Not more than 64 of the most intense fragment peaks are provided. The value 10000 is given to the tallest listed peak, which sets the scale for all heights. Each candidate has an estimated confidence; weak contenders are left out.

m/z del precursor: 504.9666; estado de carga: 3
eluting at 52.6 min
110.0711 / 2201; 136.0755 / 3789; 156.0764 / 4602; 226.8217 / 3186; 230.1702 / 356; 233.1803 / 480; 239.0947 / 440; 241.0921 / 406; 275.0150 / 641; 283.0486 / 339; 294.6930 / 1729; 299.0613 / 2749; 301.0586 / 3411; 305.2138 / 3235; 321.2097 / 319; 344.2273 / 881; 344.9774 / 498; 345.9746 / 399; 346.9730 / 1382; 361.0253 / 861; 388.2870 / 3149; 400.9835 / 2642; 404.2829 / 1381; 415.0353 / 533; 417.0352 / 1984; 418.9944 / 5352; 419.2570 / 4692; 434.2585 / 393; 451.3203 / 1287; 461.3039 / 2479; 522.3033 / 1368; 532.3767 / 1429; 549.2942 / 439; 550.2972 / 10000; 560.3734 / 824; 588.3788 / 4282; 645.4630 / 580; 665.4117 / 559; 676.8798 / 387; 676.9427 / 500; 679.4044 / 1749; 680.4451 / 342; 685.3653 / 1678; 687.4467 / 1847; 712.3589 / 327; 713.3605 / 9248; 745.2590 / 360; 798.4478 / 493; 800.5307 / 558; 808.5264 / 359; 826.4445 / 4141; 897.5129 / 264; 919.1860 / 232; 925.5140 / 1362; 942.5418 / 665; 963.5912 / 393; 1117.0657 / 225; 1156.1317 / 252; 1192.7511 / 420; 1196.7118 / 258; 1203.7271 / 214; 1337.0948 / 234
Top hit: [TMTpro]-NMYIVK[TMTpro]H
P(correct): 99%
PTMs: a TMTpro tag on the N-terminus and a TMTpro tag on K6
Monoisotopic mass: 1511.8780 Da
Explained intensity: 60%
Bonds covered: 6 of 6
Neutral mass: 1511.878 Da
Stretches of unproven order: none
Matched peaks: 156.0764 -> y1 +H, 588.3788 -> y2 +K[TMTpro], 294.6930 -> y2^2, 687.4467 -> y3 +V, 344.2273 -> y3^2, 800.5307 -> y4 +I, 963.5912 -> y5 +Y, 419.2570 -> b1 +[TMTpro]-N, 550.2972 -> b2 +M, 713.3605 -> b3 +Y, 826.4445 -> b4 +I, 925.5140 -> b5 +V, 679.4044 -> b6^2 +K[TMTpro], 522.3033 -> a2, 685.3653 -> a3, 798.4478 -> a4, 897.5129 -> a5, 532.3767 -> int. VK[TMTpro], 645.4630 -> int. IVK[TMTpro], 808.5264 -> int. YIVK[TMTpro], 110.0711 -> immonium H, 136.0755 -> immonium Y, 305.2138 -> cleaved tag

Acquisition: Protease used: trypsin. Instrument: Orbitrap Fusion Lumos.